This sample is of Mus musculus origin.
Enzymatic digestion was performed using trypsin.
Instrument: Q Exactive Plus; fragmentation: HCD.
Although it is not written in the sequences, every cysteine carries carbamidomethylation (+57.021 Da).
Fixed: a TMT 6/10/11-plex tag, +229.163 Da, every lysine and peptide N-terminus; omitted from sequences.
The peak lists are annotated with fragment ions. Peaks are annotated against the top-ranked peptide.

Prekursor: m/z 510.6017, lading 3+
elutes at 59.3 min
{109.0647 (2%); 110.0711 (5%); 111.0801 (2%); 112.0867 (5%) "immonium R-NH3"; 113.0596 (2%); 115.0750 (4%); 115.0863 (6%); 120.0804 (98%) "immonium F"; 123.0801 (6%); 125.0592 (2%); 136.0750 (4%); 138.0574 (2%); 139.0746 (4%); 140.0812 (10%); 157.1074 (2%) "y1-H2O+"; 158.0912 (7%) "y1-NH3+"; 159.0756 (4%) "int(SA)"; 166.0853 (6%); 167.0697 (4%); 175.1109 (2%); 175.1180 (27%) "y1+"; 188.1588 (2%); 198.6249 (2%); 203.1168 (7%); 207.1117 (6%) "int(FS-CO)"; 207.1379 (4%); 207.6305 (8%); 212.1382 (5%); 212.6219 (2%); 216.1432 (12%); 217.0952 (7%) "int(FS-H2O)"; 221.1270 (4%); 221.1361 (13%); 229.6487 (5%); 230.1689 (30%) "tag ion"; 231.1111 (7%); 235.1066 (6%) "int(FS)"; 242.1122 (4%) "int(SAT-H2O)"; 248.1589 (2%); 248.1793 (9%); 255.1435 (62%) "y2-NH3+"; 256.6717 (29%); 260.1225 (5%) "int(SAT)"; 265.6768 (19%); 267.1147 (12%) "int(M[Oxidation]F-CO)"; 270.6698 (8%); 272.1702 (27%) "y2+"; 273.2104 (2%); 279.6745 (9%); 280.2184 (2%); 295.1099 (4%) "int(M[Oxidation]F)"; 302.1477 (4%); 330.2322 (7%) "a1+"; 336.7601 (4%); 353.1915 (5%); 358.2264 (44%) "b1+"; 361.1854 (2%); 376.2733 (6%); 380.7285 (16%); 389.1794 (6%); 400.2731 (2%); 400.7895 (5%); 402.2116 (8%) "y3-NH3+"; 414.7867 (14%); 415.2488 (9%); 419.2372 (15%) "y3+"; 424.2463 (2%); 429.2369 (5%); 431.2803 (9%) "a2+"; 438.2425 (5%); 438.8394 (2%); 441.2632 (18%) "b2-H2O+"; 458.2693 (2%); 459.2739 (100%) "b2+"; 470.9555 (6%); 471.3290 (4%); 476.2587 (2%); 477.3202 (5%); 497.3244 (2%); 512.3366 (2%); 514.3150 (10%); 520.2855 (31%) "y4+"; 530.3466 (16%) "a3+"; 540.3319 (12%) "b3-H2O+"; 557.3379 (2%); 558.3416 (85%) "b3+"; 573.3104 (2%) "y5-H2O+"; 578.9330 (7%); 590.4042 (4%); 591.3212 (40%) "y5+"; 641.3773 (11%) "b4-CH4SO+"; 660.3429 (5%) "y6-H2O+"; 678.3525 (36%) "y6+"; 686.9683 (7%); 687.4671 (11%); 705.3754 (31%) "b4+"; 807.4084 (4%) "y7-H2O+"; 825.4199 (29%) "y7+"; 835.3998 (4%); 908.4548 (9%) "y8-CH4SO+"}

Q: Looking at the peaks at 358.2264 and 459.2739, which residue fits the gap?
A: The interval measures 101.0475 and matches threonine (T), residue mass 101.0477.

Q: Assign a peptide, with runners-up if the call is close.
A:
#1 QTVM[Oxidation]FSATFPR (confidence 0.99)

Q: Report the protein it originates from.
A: Probable ATP-dependent RNA helicase DDX46 (Ddx46, Q569Z5), residues 555 to 565.

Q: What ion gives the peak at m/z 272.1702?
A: m/z 272.1702 corresponds to y2+, i.e. the last 2 residues (PR), charge 1+.

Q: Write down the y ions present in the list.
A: y1, y2, y3, y4, y5, y6 and y7.

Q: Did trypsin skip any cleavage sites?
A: It has none.